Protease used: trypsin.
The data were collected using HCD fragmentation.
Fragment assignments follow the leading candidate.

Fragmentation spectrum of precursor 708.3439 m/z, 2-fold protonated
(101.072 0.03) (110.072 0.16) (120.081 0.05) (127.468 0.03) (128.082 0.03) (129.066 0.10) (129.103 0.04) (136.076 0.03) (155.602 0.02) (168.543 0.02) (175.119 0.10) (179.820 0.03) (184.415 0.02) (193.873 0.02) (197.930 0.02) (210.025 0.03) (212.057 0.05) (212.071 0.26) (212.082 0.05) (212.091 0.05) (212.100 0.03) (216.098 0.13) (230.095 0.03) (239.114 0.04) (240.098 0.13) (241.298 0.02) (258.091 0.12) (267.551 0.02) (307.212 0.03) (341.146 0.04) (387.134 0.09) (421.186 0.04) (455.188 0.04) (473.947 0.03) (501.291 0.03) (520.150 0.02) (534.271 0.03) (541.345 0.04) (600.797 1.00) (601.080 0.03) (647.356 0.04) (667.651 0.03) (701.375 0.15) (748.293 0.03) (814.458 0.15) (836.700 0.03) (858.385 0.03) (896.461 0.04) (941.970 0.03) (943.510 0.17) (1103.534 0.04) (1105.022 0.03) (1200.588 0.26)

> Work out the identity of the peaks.
175.119  y(1)
541.345  y(5)
701.375  y(6)
814.458  y(7)
943.510  y(8)
1103.534  y(9)
1200.588  y(10)
600.797  y(10)^2
216.098  b(2)
230.095  int PC[Carbamidomethyl]-28
258.091  int PC[Carbamidomethyl]
387.134  int PC[Carbamidomethyl]E

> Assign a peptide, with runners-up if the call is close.
TNPC[Carbamidomethyl]EIC[Carbamidomethyl]GPVLR (near certain)